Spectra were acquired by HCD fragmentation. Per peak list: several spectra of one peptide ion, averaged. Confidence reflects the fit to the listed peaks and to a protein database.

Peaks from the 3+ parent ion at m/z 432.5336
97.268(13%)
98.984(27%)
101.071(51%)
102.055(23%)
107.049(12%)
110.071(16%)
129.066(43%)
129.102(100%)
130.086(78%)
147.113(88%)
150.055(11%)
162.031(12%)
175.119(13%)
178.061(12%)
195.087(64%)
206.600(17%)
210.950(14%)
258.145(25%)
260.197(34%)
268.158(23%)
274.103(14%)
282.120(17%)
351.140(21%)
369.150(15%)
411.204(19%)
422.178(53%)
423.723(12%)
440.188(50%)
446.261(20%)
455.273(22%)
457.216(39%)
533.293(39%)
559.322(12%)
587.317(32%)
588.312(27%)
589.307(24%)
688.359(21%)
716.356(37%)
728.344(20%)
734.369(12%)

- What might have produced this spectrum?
  GHSSAQY[Dioxidation]SGEIK
Confidence: very strong

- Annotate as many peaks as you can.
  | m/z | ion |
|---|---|
| 101.071 | immonium Q |
| 102.055 | immonium E |
| 110.071 | immonium H |
| 129.102 | y_1-H2O |
| 130.086 | y_1-NH3 |
| 147.113 | y_1 |
| 195.087 | b_2 |
| 258.145 | y_5-H2O++ |
| 260.197 | y_2 |
| 274.103 | internal SGE |
| 282.120 | b_3 |
| 351.140 | b_4-H2O |
| 369.150 | b_4 |
| 422.178 | b_5-H2O |
| 440.188 | b_5 |
| 446.261 | y_4 |
| 533.293 | y_5 |
| 728.344 | y_6 |

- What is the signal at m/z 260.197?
  The ion observed at m/z 260.197 is y_2. It represents the last 2 residues (IK), charge 1+.

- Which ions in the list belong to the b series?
  b2, b3, b4 and b5.